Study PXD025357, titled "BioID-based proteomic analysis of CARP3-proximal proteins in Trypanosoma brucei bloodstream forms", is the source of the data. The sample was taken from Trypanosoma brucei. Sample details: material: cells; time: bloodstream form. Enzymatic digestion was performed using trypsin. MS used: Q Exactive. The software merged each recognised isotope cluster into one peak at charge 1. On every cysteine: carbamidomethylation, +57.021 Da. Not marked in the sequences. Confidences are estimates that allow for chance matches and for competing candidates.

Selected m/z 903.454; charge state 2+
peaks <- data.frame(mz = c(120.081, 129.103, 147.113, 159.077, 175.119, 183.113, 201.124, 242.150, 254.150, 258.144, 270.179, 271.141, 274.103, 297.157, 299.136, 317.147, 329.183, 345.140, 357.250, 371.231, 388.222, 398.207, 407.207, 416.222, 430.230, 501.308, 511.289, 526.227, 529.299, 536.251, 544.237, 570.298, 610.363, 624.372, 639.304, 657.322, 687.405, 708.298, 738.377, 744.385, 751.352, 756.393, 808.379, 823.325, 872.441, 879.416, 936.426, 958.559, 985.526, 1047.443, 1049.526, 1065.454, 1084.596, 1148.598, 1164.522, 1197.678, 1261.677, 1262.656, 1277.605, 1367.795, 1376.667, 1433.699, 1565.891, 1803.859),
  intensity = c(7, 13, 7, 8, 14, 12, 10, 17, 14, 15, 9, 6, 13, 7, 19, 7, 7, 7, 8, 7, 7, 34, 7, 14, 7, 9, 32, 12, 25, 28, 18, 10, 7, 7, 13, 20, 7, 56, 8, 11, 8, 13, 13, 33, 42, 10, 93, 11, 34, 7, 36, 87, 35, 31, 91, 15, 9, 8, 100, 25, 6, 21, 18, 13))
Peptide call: ISATGVLVELDGDEMTR (firm, 99%)
Modifications: none
Explained intensity: 49%
Bond coverage: 11 of 16
Observed mass: 1804.893 Da
Ion assignments: 175.119 = y1; 407.207 = y3; 536.251 = y4; 708.298 = y6; 823.325 = y7; 1065.454 = y9; 1164.522 = y10; 1277.605 = y11; 639.304 = y11++; 1376.667 = y12; 1433.699 = y13; 201.124 = b2; 430.230 = b5; 529.299 = b6; 1047.443 = y9-H2O; 183.113 = b2-H2O; 254.150 = b3-H2O; 511.289 = b6-H2O; 624.372 = b7-H2O; 501.308 = a6; 159.077 = int SA; 258.144 = int TGV; 270.179 = int GVL; 317.147 = int SATG; 329.183 = int ATGV; 371.231 = int TGVL